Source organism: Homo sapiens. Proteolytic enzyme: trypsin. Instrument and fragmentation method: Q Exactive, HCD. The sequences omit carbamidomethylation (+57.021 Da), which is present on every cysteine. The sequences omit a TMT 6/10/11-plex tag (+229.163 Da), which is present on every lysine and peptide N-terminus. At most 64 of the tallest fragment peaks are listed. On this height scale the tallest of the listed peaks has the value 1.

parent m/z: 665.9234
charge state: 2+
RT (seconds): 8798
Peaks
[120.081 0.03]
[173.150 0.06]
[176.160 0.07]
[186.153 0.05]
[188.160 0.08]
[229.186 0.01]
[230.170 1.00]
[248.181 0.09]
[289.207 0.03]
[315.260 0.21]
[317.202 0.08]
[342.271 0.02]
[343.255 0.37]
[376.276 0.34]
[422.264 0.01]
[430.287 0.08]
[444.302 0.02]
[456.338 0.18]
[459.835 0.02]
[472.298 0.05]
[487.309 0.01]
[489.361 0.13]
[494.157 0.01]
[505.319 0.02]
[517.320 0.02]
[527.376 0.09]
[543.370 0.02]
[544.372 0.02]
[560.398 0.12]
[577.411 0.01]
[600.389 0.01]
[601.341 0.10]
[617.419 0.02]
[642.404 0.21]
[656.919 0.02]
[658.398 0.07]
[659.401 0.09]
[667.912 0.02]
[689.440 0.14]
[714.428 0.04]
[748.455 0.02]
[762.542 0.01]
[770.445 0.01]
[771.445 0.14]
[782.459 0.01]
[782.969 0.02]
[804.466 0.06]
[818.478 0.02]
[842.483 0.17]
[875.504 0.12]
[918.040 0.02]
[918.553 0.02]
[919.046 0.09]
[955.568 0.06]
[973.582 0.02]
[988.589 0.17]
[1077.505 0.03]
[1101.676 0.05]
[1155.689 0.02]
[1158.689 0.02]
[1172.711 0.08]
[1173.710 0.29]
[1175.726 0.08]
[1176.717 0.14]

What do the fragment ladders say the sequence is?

The precursor has m/z 665.9234 and charge 2+, which gives a neutral mass of 1329.832 Da.

y fragments, read from the C-terminus, starting with one water and one proton (19.018):
y1 376.276: +357.258 = K(+229.16)
y2 489.361: +113.085 = L/I
y3 560.398: +71.037 = A
y4 689.440: +129.042 = E
y5 804.466: +115.026 = D
y6 875.504: +71.038 = A
y7 988.589: +113.085 = L/I
Gap from the last y ion to MH+: 342.25 = L/I with the terminal +229.16

Here is the b series, read from the N-terminus and starting from a proton (1.007):
b1 343.255: +342.248 = L/I with the terminal +229.16
b2 456.338: +113.083 = L/I
b3 527.376: +71.038 = A
b4 642.404: +115.028 = D
b5 771.445: +129.041 = E
b6 842.483: +71.038 = A
b7 955.568: +113.085 = L/I
From: last b ion; to: whole peptide (MH+ - H2O); difference: 357.26 = K(+229.16)

ILADEALK is the matched peptide, and its calculated mass is 1329.827 Da. The steps do not tell L from I, so the letters chosen there are not shown by the ladders.

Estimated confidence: 0.99
What each peak is: y1 +K at 376.276, y2 +L at 489.361, y3 +A at 560.398, y4 +E at 689.440, y5 +D at 804.466, y6 +A at 875.504, y7 +L at 988.589, b1 +I at 343.255, b2 +L at 456.338, b3 +A at 527.376, b4 +D at 642.404, b5 +E at 771.445, b6 +A at 842.483, b7 +L at 955.568, y3-NH3 at 543.370, a1 at 315.260, p-H2O 2+ at 656.919, intact tag at 230.170